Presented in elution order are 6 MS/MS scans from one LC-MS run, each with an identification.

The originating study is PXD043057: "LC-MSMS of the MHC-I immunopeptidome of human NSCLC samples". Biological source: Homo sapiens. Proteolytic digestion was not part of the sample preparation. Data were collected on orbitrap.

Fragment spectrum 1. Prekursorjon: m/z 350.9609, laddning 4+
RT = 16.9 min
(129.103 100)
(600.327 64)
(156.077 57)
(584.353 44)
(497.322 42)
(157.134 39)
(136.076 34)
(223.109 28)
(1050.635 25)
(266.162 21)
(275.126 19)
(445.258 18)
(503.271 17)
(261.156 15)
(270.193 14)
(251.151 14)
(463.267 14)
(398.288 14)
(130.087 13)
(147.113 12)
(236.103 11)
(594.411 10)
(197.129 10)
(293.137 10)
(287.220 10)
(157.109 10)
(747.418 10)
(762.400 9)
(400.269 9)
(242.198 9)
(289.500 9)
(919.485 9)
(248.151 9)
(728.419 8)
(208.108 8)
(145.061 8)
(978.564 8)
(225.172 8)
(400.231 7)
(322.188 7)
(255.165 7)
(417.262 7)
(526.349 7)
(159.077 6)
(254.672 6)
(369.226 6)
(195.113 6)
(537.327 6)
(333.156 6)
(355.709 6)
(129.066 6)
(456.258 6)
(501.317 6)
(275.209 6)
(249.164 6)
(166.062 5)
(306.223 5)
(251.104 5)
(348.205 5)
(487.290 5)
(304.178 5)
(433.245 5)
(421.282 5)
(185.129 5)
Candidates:
1. RLKQIEEQTKK, probability 0.90
Explained intensity: 22%
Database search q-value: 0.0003
From protein: Moesin (MSN, P26038)
Measured neutral mass: 1399.814 Da
Fragment ions: {"129.103": "y1-H2O", "270.193": "b2", "398.288": "b3", "130.087": "y1-NH3", "147.113": "y1", "762.400": "y6", "242.198": "a2", "255.165": "b4-NH3 2+", "526.349": "b4", "254.672": "b4-H2O 2+", "275.209": "y2", "487.290": "y4-NH3"}

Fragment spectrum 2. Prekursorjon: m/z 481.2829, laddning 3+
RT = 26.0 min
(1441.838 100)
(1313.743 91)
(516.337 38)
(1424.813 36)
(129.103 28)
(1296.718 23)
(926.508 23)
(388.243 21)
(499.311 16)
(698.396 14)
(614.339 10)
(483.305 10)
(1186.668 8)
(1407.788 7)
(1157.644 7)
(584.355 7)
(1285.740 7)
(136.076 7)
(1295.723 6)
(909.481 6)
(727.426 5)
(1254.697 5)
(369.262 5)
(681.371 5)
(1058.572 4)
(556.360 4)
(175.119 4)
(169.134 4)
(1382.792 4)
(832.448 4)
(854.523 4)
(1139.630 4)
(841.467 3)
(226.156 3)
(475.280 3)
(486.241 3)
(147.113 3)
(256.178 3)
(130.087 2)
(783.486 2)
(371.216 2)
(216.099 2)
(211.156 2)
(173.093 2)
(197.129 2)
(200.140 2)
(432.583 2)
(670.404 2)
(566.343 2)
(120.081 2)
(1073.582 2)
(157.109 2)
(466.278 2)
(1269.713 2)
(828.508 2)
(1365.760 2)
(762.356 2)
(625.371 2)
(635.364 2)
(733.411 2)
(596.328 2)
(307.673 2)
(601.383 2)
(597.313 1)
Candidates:
1. RVLNTNIDGRRK, probability 0.99
Explained intensity: 54%
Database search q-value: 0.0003
From protein: Small ribosomal subunit protein uS13 (RPS18, P62269)
Measured neutral mass: 1440.827 Da
Fragment ions: {"1441.838": "parent", "516.337": "y4", "129.103": "y1-H2O", "926.508": "b8", "499.311": "y4-NH3", "698.396": "b6", "614.339": "y5-NH3", "483.305": "b4", "1186.668": "y10", "584.355": "b5", "1285.740": "y11", "1295.723": "b11", "909.481": "b8-NH3", "727.426": "y6-NH3", "369.262": "b3", "681.371": "b6-NH3", "556.360": "a5", "1139.630": "b10", "841.467": "y7-NH3", "475.280": "parent-H2O 3+", "147.113": "y1", "256.178": "b2", "130.087": "y1-NH3", "670.404": "a6", "566.343": "b5-H2O", "1073.582": "y9", "466.278": "b4-NH3", "307.673": "y5-NH3 2+"}

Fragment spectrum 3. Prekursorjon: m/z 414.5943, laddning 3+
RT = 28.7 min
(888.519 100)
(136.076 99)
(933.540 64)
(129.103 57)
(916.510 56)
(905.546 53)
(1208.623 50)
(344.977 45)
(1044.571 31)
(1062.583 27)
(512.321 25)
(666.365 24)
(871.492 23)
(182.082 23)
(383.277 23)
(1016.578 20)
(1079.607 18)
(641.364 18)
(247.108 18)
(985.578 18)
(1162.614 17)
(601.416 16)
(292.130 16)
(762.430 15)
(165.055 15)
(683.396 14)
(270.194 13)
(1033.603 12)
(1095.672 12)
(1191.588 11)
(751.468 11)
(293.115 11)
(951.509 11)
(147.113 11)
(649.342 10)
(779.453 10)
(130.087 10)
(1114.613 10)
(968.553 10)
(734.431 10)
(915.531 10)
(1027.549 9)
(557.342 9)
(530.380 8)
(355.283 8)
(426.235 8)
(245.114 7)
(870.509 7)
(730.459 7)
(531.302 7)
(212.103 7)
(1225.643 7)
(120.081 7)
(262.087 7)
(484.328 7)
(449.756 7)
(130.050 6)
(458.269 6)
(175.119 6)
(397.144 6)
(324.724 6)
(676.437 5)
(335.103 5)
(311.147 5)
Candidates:
1. RLLEEAVRKK, probability 0.90
Explained intensity: 18%
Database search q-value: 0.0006
From protein: Lipolysis-stimulated lipoprotein receptor (LSR, Q86X29)
Measured neutral mass: 1240.761 Da
Fragment ions: {"129.103": "y1-H2O", "512.321": "b4", "383.277": "b3", "641.364": "b5", "601.416": "y5", "270.194": "b2", "1095.672": "b9", "147.113": "y1", "130.087": "y1-NH3", "530.380": "y4", "355.283": "a3", "730.459": "y6", "484.328": "a4"}
Likely also present: QEIRRLHQY/3 at m/z 414.89, with y1 182.082, b5 683.396, b7 933.540, y7 985.578, y8 1114.613

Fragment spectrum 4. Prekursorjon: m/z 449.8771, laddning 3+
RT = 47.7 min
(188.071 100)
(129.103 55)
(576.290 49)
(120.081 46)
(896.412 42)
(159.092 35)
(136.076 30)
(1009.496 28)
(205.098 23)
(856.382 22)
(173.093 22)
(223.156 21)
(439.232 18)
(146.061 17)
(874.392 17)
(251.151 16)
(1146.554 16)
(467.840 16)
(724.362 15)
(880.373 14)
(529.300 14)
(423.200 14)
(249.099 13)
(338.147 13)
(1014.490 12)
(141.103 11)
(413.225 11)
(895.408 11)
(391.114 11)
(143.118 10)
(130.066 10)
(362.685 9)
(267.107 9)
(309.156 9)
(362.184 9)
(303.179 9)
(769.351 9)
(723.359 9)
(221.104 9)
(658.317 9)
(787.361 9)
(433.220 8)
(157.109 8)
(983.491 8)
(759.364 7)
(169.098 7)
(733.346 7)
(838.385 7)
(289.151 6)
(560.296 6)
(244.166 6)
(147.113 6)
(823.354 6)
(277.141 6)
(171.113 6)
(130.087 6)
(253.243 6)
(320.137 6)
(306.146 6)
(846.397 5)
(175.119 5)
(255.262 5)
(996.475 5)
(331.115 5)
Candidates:
1. EERKDESPATW, probability 0.90
Explained intensity: 15%
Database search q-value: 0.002
From protein: Protein phosphatase 1 regulatory subunit 12A (PPP1R12A, O14974)
Measured neutral mass: 1346.609 Da
Fragment ions: {"159.092": "W immonium", "205.098": "y1", "856.382": "b7-H2O", "874.392": "b7", "769.351": "b6-H2O", "658.317": "b5", "787.361": "b6", "759.364": "a6", "306.146": "y2", "846.397": "a7"}
Likely also present: AEHLGDFHRTY/3 at m/z 449.21, with b3 338.147, y3 439.232, y4 576.290, y5 723.359, y6 838.385, y7 895.408

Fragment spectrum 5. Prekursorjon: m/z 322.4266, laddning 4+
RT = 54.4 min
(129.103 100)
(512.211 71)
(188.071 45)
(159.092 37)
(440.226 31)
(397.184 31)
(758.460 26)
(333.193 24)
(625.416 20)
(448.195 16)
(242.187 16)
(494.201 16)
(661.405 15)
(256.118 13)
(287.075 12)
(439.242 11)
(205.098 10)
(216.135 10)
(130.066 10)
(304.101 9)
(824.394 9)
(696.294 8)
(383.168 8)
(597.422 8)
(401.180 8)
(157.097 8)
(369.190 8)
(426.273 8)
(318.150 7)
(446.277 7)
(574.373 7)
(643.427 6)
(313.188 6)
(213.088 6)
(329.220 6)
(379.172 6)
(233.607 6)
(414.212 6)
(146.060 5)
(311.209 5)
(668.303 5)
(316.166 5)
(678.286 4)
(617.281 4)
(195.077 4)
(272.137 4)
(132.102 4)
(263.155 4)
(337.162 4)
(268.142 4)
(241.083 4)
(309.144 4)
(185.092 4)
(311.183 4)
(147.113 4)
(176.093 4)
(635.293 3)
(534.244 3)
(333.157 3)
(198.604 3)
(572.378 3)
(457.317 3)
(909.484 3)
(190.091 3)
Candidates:
1. QERDPSKIKW, probability 0.99
Explained intensity: 44%
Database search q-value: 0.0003
From protein: Glyceraldehyde-3-phosphate dehydrogenase (GAPDH, P04406)
Measured neutral mass: 1285.677 Da
Fragment ions: {"512.211": "b4-NH3", "159.092": "W immonium", "397.184": "b3-NH3", "758.460": "y6", "333.193": "y2", "661.405": "y5", "256.118": "b4-H2O 2+", "205.098": "y1", "824.394": "b7-NH3", "696.294": "b6-NH3", "383.168": "internal ERD-H2O", "401.180": "internal ERD", "369.190": "internal RDP", "426.273": "internal PSKI", "446.277": "y3", "574.373": "y4", "313.188": "internal PSK", "329.220": "internal SKI", "414.212": "b3", "311.209": "internal SKI-H2O", "316.166": "y2-NH3", "241.083": "b2-NH3", "198.604": "b3-H2O 2+", "457.317": "internal SKIK"}

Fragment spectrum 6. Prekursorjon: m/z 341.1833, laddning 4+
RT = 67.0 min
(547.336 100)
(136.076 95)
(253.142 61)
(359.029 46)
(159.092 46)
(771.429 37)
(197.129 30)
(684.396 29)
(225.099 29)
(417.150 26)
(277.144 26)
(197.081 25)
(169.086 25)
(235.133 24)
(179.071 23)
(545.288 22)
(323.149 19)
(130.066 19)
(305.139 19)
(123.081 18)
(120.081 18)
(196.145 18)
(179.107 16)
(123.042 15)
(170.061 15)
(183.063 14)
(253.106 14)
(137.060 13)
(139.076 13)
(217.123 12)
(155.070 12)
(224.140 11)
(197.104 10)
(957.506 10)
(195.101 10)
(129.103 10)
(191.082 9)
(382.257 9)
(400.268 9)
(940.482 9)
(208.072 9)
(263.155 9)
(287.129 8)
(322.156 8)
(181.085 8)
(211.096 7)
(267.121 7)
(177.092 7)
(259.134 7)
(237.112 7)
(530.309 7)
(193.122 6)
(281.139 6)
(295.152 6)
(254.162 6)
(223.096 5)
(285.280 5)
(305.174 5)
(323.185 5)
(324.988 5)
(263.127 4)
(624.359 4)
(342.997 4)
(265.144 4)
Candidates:
1. QLYWSHPRKF, probability 0.90
Explained intensity: 33%
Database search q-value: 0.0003
From protein: Small ribosomal subunit protein uS14 (RPS29, P62273)
Measured neutral mass: 1360.704 Da
Fragment ions: {"547.336": "y4", "136.076": "Y immonium", "159.092": "W immonium", "771.429": "y6", "684.396": "y5", "120.081": "F immonium", "224.140": "b2-H2O", "957.506": "y7", "382.257": "internal PRK", "940.482": "y7-NH3", "530.309": "y4-NH3"}